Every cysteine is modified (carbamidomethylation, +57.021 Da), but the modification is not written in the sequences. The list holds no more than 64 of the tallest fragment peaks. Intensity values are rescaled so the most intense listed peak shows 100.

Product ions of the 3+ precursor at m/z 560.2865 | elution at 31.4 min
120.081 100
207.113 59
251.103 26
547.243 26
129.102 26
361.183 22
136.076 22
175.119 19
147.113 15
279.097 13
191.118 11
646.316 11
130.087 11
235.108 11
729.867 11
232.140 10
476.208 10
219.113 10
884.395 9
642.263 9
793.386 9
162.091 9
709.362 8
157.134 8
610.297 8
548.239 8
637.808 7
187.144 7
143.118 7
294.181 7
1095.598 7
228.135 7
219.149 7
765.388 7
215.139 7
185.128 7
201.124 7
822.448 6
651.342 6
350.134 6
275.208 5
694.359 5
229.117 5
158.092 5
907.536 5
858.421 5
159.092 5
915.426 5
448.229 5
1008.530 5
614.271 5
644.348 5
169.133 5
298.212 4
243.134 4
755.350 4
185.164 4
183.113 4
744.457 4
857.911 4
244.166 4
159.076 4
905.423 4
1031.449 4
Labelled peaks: y1 +K = 147.113, y2 +K = 275.208, y6 = 744.457, y7 +Y = 907.536, y9 +ST = 1095.598, b2 +SF = 235.108, b3 +D = 350.134, y1-H2O = 129.102, y1-NH3 = 130.087, a2 = 207.113, imm(F) = 120.081, imm(Y) = 136.076
Candidates:
* SFDYASTYEQVIKK [90%]
Modified residues: none
Chemical formula: C77H115N17O25
Explained intensity: 39%
Bonds covered: 7 of 13
Protein's organism: Echinococcus multilocularis
Residues the ladder does not order: S1-F2, Y4-A5, S6-T7, E9-I12
Likely co-fragmented peptide: ALILVGGYGTR [z=2] - y1 = 175.119, b2 = 185.128, b3 = 298.212, y6 = 610.297, y7 = 709.362, y8 = 822.448

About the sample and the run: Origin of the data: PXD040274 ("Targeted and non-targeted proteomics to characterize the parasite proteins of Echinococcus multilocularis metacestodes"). Sample origin: Echinococcus multilocularis. Vesicle tissue lysed in 8 M urea, reduced, alkylated, short SDS-PAGE, lane cut into five slices, in-gel trypsin digestion; nanoLC C18 40-min gradient on Q Exactive, data-dependent top-10 label-free acquisition. Protein cleavage by trypsin. These are HCD spectra.